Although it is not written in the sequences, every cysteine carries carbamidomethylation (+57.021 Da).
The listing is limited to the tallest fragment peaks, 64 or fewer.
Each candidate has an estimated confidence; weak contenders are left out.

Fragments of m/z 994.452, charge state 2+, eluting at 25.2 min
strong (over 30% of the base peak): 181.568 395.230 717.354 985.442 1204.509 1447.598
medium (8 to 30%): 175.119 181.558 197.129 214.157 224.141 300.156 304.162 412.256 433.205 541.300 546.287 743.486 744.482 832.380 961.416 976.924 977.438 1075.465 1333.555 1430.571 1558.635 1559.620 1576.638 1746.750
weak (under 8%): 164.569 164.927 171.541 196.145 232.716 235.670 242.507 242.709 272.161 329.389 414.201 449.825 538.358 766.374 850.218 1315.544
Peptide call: QLK(ac)ENEENEDGNIEER (0.99)
Molecular formula: C79H126N24O36
Calculated mass: 1986.8767 Da
Share of listed intensity explained: 69%
Backbone bonds with an ion: 13 of 15
Protein match: Pre-mRNA-splicing helicase BRR2 (BRR2, P32639)
Taxon: Saccharomyces cerevisiae
What each peak is:
  175.119 y1
  214.157 a2
  224.141 b2-H2O
  272.161 K(ac)E-CO internal
  300.156 K(ac)E internal
  304.162 y2
  395.230 b3-NH3
  412.256 b3
  414.201 K(ac)EN internal
  433.205 y3
  541.300 b4
  546.287 y4
  717.354 y6
  766.374 b6-H2O
  832.380 y7
  961.416 y8
  985.442 parent-H2O²⁺
  1075.465 y9
  1204.509 y10
  1315.544 y11-H2O
  1333.555 y11
  1430.571 y12-NH3
  1447.598 y12
  1558.635 y13-H2O
  1559.620 y13-NH3
  1576.638 y13
  1746.750 y14

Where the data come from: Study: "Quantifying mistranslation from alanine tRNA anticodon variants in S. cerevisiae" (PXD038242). Derived from Saccharomyces cerevisiae. The sample: material: cells; medium: medium lacking leucine and uracil. The protein sample was treated with trypsin for digestion. Setup: Orbitrap Eclipse, HCD.